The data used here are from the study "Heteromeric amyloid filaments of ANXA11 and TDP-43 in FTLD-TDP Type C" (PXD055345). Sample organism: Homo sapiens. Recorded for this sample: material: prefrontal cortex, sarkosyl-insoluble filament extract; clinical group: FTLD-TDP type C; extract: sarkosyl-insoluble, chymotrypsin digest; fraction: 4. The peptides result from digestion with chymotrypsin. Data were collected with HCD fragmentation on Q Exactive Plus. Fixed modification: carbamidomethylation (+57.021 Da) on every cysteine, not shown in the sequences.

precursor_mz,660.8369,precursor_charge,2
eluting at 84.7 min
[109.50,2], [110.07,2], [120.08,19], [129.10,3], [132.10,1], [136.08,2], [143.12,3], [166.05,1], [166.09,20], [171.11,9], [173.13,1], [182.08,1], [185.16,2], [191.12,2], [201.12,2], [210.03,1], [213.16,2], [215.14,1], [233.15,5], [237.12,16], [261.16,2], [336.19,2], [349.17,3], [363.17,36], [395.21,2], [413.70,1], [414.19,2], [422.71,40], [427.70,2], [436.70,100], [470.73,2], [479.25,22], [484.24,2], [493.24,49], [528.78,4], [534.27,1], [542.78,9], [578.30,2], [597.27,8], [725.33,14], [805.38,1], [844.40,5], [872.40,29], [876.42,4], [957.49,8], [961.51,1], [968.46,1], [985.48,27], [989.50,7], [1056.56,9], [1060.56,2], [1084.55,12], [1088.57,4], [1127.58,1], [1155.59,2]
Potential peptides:
1) RTHSDQFLVAF - 0.99
Mods: none | Formula: C60H89N17O17 | Theoretical neutral mass: 1319.6622 Da | Mass error: -2.3 ppm | Explained intensity: 77% | Bond coverage: 7 of 10 | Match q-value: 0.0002 | Protein's organism: Homo sapiens | Precursor neutral mass: 1319.659 Da | Stretches of unproven order: R1-H3, S4-D5
Peak identities:
  166.09 y(1)
  237.12 y(2)
  336.19 y(3)
  395.21 b(3)
  597.27 b(5)
  725.33 b(6)
  363.17 b(6)(2+)
  872.40 b(7)
  436.70 b(7)(2+)
  985.48 b(8)
  493.24 b(8)(2+)
  1084.55 b(9)
  542.78 b(9)(2+)
  1155.59 b(10)
  578.30 b(10)(2+)
  427.70 b(7)-H2O(2+)
  968.46 b(8)-NH3
  484.24 b(8)-H2O(2+)
  534.27 b(9)-NH3(2+)
  844.40 a(7)
  957.49 a(8)
  1056.56 a(9)
  143.12 internal VA-CO
  171.11 internal VA
  185.16 internal LV-CO
  213.16 internal LV
  261.16 internal FL
  110.07 immonium H
  120.08 immonium F